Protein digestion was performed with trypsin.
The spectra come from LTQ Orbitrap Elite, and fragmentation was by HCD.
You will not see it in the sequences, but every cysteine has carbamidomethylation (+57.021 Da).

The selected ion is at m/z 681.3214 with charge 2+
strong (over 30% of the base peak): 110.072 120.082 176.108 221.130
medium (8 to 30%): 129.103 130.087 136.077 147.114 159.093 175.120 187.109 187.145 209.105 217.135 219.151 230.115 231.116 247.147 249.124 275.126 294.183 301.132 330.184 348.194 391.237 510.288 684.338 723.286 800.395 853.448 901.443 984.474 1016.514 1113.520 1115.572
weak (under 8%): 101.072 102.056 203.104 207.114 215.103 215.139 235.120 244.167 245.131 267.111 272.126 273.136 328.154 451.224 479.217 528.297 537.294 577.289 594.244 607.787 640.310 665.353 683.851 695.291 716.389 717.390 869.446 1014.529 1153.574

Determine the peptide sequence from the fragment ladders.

In neutral form, the 2+ precursor at m/z 681.3214 has a mass of 1360.628 Da.

y ladder from the C-terminus, baseline water + proton = 19.018:
y1 147.114: +128.096 = K
y2 294.183: +147.069 = F
y3 391.237: +97.054 = P
y4 528.297: +137.060 = H
y5 665.353: +137.056 = H
y7 869.446: +204.093 = a gap that could be F + G
y8 984.474: +115.028 = D
y9 1113.520: +129.046 = E
What is left from the last y ion to MH+: 248.12 = a gap that could be F + T

The steps fix <gap 248.12>ED<gap 204.093>HHPFK, where a mass stands for residues that they leave open.

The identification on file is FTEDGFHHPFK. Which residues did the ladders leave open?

248.12: FT, 248.116 by calculation
204.093: GF, 204.090 by calculation
The peptide's calculated mass is 1360.620 Da.

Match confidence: confident
Explained peaks:
- 147.114: y1+
- 294.183: y2+
- 391.237: y3+
- 528.297: y4+
- 665.353: y5+
- 869.446: y7+
- 984.474: y8+
- 1113.520: y9+
- 607.787: y10++
- 249.124: b2+
- 129.103: y1-H2O+
- 130.087: y1-NH3+
- 510.288: y4-H2O+
- 231.116: b2-H2O+
- 221.130: a2+
- 479.217: int. GFHH
- 102.056: E immonium
- 110.072: H immonium
- 120.082: F immonium